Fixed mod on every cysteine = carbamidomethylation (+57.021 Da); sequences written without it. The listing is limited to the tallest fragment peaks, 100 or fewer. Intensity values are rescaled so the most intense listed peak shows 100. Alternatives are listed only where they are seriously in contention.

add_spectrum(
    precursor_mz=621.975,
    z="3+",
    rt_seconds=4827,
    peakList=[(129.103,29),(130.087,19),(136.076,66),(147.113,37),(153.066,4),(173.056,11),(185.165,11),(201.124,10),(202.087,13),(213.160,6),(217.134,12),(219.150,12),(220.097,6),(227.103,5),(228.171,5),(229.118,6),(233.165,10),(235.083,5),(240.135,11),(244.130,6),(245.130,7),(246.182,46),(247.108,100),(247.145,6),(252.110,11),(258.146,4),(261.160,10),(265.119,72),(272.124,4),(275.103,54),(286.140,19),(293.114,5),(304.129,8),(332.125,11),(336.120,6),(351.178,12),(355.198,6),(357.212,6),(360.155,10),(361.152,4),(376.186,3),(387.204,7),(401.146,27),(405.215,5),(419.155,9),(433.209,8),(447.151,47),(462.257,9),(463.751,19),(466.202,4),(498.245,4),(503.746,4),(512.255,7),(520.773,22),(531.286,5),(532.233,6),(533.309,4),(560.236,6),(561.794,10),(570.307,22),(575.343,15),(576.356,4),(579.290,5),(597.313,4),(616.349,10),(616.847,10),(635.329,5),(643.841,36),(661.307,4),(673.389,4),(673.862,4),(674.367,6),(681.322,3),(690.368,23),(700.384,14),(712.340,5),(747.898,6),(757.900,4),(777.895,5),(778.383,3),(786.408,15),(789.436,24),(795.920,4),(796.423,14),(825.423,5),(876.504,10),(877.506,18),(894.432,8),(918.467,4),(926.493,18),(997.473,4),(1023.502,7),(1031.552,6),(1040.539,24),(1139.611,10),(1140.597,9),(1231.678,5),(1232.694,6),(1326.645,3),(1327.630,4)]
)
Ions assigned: 265.119 a2, 136.076 imm Y, 275.103 b2-H2O, 447.151 b4-H2O, 246.182 y2, 147.113 y1, 643.841 y11^2+, 129.103 y1-H2O, 1040.539 y9, 789.436 y7, 690.368 y6, 570.307 y10^2+, 520.773 y9^2+, 463.751 y8^2+, 286.140 int(GDL), 130.087 y1-NH3, 926.493 y8, 575.343 y5, 786.408 y14^2+, 700.384 y12^2+, 219.150 int(FV-CO), 351.178 int(VNH), 332.125 b3-H2O, 252.110 int(NH), 173.056 int(GD), 261.160 int(LF), 561.794 y10-NH3^2+, 1139.611 y10, 233.165 int(LF-CO), 201.124 int(LS), 462.257 y4, 433.209 int(GDLF), 512.255 y9-NH3^2+, 357.212 y3-H2O, 229.118 int(DL), 247.145 int(FV), 560.236 b5-H2O, 336.120 int(YGD), 293.114 b2, 228.171 y2-H2O, 777.895 y14-NH3^2+, 635.329 y11-NH3^2+, 498.245 int(FVNH), 757.900 y13^2+, 466.202 int(NHVD), 376.186 int(DLF)
First choice: EYGDLFVNHVDLSEVK
Certainty: 99%
Lower-ranked matches: n/a
Mods: none | Cleavages seen: 13 of 15 | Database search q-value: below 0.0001 | Neutral mass: 1862.903 Da | Order taken from the database: E1-Y2, S13-E14

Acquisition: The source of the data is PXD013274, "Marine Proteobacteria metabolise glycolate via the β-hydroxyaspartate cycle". The sample material stems from Paracoccus denitrificans PD1222. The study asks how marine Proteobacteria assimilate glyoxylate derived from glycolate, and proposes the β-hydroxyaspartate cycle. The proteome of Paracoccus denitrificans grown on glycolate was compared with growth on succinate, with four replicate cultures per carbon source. Experimental condition: strain: PD1222; material: cells; time: mid-exponential phase; extract: SDS lysate, tryptic peptides (SP3). Digestion enzyme: trypsin. Data acquired on Q Exactive.